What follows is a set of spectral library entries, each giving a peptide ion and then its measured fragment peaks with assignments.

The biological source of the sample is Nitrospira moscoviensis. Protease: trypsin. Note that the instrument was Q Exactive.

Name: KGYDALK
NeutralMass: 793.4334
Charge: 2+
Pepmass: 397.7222
m_z: [84.08,129.10,147.11,86.10,130.09,70.07,110.07,244.16,251.15,159.11,336.12,72.08,666.34,407.15,260.20,301.18,341.68,175.12,545.30,141.10,223.15,416.26,382.95,331.23,56.05,389.21,120.08,101.11,74.06,610.29,136.08,169.10,115.09,464.21,226.15,166.06,72.34,362.16,232.14,447.19,239.11,155.08,72.34,518.23,84.04,234.12,418.21,221.09,242.14,535.25,158.09,100.11,338.96,157.13,185.16,345.22,193.10,434.26,353.65,483.26,498.21,102.09,270.14,626.27,497.21,350.13,517.31,195.08,249.12,167.08,85.07,366.66,355.70,400.96,185.13,226.12,332.16,479.20,101.07,112.09,381.21,380.19,446.26,183.11,301.02,187.14,87.06,609.32,281.11,507.25,252.13,215.11,187.11,470.33,404.18,127.09,349.19,231.11,648.33,58.07]
I: [999,415,290,277,249,185,175,126,125,94,81,78,73,70,69,69,67,64,60,55,55,54,50,45,39,39,37,37,36,35,34,33,32,31,31,30,29,29,29,28,28,28,27,27,27,26,25,25,24,24,24,23,23,23,22,22,21,20,20,20,20,19,19,19,19,19,19,18,18,18,18,16,16,16,16,16,16,15,15,14,14,14,14,13,13,13,13,13,13,13,13,13,12,12,12,12,12,12,12,12]
ion: ["imm(K-NH3)","y1-H2O","y1","imm(L/I)","y1-NH3",null,null,null,null,null,"int. GYD",null,"y6","int. GYDA","y2",null,null,null,null,null,null,null,null,"y3",null,"precursor-NH3^2",null,"a1",null,null,"imm(Y)","b2-NH3",null,"b4",null,null,null,null,null,"b4-NH3",null,null,null,"b5-NH3",null,null,null,null,null,"b5",null,null,null,null,null,null,null,null,null,null,null,null,null,null,null,"int. YDA",null,null,null,null,null,null,null,null,null,null,"b3-NH3",null,null,null,null,null,"y4",null,null,null,null,"y5",null,"a5",null,null,null,null,null,null,"b3",null,"b6",null]
ID confidence: 99%

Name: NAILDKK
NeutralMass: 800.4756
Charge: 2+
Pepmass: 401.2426
m_z: [86.10,158.09,129.10,186.09,275.21,88.04,503.32,87.06,141.06,84.08,616.40,244.13,147.11,299.17,390.23,157.13,226.12,70.03,113.07,185.13,130.09,237.12,257.19,239.09,199.18,254.15,115.05,372.22,342.20,349.22,225.04,687.43,485.31,357.21,72.30,169.06,227.17,697.42,344.22,612.33,265.12,101.11,175.12,240.13,114.09,282.14,258.18,392.73,99.06,671.37,339.20,308.70,98.02,69.07,281.16,295.10,299.06,513.30,486.30,583.30,72.30,262.14,488.31,375.22,271.18,209.09,322.19,363.21,167.05,372.81,626.37,213.12]
I: [999,711,526,455,397,304,270,251,226,225,185,159,150,146,130,113,109,106,75,68,63,62,62,57,56,52,51,49,48,48,42,40,40,40,39,39,37,37,36,35,35,32,31,30,28,26,24,24,24,24,24,23,23,22,21,19,19,19,18,16,16,16,15,14,14,14,13,12,12,11,10,10]
ion: ["imm(L/I)","a2","y1-H2O","b2","y2","imm(D)","y4","a1",null,"imm(K-NH3)","y5","int. DK","y1","b3","y3","int. AI-CO",null,null,null,"int. AI","y1-NH3",null,"y2-H2O",null,"int. IL-CO",null,null,"y3-H2O","int. ILD",null,null,"y6","y4-H2O","int. LDK",null,"b2-NH3","int. IL",null,"y6^2",null,null,"imm(K)",null,null,null,"b3-NH3","y2-NH3","precursor-NH3^2",null,null,null,"y5^2",null,null,"b3-H2O",null,null,null,null,null,null,null,null,null,"a3",null,null,null,null,null,null,null]
ID confidence: 99%

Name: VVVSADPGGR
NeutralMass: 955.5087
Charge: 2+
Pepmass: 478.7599
m_z: [386.21,72.08,171.15,199.14,758.37,659.31,72.47,175.12,86.10,84.08,70.07,239.09,299.06,129.10,167.05,210.03,241.09,301.06,315.20,159.11,171.16,369.19,269.96,147.11,143.12,84.04,187.11,72.09,572.28,225.04,836.15,183.08,112.09,101.07,240.13,91.06,216.10,169.05,355.07,853.86,301.02,178.05,214.12,897.17,117.59,811.83,284.10,102.62,229.29,115.13,104.05]
I: [999,725,679,441,150,142,117,109,107,100,88,74,70,63,61,56,55,54,50,48,47,47,43,43,41,39,39,38,37,36,36,33,31,31,30,30,29,29,29,28,28,28,27,27,27,26,26,26,24,22,22]
ion: ["y4","imm(V)","a2","b2","y8","y7",null,"y1",null,null,"imm(P)",null,null,null,null,null,null,null,null,"int. VS-CO",null,"y4-NH3",null,null,null,null,"int. VS",null,"y6",null,null,null,"imm(R-NH3)",null,null,null,null,null,null,null,null,null,null,null,null,null,null,null,null,null,null]
ID confidence: 99%

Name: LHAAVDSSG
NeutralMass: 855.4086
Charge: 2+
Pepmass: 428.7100
m_z: [70.07,359.03,86.10,72.08,60.04,129.10,244.16,84.08,91.06,167.05,294.14,251.15,411.70,201.12,163.07,175.12,147.11,110.07,371.71,87.06,74.06,338.80,645.35,322.19,112.09,382.18,84.04,72.48,265.08,98.98,157.13,492.29,393.22,143.12,375.60,215.14,130.09,102.06,459.25,101.07,88.04,185.13,362.18,674.37,184.11,200.14,371.18,558.32,166.06,315.17,195.08,73.05,197.13,561.30,61.04,208.95,158.09,70.03,212.10,169.10,72.48,304.16,129.07,216.10,258.14,297.15,345.21,433.20,298.57,159.11,436.18,141.10,145.06,214.08,223.16,226.15,322.14,225.04,441.24,115.09,76.04,87.08,113.07,376.66,149.04,183.15,101.11,209.04,199.18,141.07,243.13,173.13,305.13,92.91,228.13,607.32,127.09,171.11,175.07,377.16]
I: [999,885,807,591,536,461,457,404,305,255,245,213,202,196,194,193,188,186,183,157,150,144,141,137,133,132,130,128,128,125,118,112,107,101,99,97,97,97,94,89,88,86,82,79,79,78,73,72,71,71,70,69,68,67,66,65,65,64,64,63,61,61,59,58,58,57,57,56,55,54,53,53,53,52,50,50,49,48,46,46,45,45,44,44,43,43,43,42,42,41,41,41,41,40,40,39,38,37,37,37]
ion: [null,null,"imm(L/I)","imm(V)","imm(S)",null,null,null,null,null,null,"b2",null,null,"y2",null,null,"imm(H)",null,null,null,null,null,"b3",null,"b8-H2O^2",null,null,null,null,null,"b5","b4",null,null,null,null,null,null,null,"imm(D)",null,null,null,null,null,null,null,null,null,null,null,null,null,null,null,null,null,null,null,null,"b6^2",null,null,null,null,null,null,null,null,null,null,"y2-H2O",null,"a2",null,null,null,null,null,"y1",null,null,null,null,null,null,null,null,null,null,null,null,null,null,"b6",null,null,null,null]
ID confidence: 99%